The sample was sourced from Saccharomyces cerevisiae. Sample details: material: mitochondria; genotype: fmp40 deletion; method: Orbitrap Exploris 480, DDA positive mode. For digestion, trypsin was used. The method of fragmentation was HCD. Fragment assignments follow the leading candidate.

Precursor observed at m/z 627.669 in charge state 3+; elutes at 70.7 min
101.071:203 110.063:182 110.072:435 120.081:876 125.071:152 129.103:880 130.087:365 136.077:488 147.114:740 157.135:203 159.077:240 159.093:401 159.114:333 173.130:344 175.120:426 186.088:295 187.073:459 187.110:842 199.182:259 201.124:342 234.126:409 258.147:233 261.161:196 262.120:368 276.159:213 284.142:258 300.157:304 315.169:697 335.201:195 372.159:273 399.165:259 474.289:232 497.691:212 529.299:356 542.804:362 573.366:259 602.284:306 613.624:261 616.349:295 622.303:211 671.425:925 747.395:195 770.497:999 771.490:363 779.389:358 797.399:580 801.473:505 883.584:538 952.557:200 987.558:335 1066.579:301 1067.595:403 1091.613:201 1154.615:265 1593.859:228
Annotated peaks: 147.114 = y1, 276.159 = y2, 573.366 = y5, 801.473 = y7, 987.558 = y8, 542.804 = y9^2+, 797.399 = b7, 129.103 = y1-18, 130.087 = y1-17, 258.147 = y2-18, 1066.579 = y9-18, 1067.595 = y9-17, 1154.615 = y10-17, 779.389 = b7-18, 300.157 = internal DLA, 136.077 = immonium Y, 159.093 = immonium W
Rank 1: KYMSSLSPWDLAILEK (0.90)
Mods: none; Molecular formula: C87H137N19O25S; Calculated monoisotopic mass: 1879.9754 Da; Explained intensity: 34%; Bonds covered: 6 of 15; Observed mass: 1879.985 Da